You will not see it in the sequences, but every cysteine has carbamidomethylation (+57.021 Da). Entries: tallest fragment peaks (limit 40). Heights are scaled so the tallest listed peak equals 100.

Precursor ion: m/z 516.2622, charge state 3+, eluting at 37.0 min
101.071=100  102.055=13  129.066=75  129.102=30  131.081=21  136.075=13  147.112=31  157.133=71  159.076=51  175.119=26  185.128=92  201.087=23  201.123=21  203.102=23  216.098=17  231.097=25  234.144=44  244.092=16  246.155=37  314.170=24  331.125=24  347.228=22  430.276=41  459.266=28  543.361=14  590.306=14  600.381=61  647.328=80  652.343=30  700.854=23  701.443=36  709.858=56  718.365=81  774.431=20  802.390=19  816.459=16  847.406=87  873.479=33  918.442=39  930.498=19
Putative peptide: GADGTENKAEQVLSK
Posterior probability: 90%
Monoisotopic mass: 1545.7635 Da
Precursor mass error: +0.8 ppm
Intensity explained: 32%
Bonds covered: 6 of 14
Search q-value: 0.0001
Residues whose order the peaks leave open: G1-A2, G4-K8, A9-V12
Peak assignments: {"y1": 147.112, "y2": 234.144, "y3": 347.228, "y7": 774.431, "y12²⁺": 652.343, "y13²⁺": 709.858, "b2": 129.066, "b3": 244.092, "y1-H2O": 129.102, "y13-H2O²⁺": 700.854, "a2": 101.071, "a3": 216.098, "E immonium": 102.055}

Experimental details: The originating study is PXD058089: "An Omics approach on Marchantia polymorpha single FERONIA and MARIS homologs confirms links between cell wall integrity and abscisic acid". Organism: Marchantia polymorpha. Recorded for this sample: run type: fraction series; material: thallus with rhizoids; pooled conditions: Tak-1, Tak-2, Mpfer-1, Mpmri-1; extract: strong cation exchange fractionation; fraction: SCX fraction 5. The sample was digested using trypsin. Recorded with HCD fragmentation (instrument: Q Exactive Plus).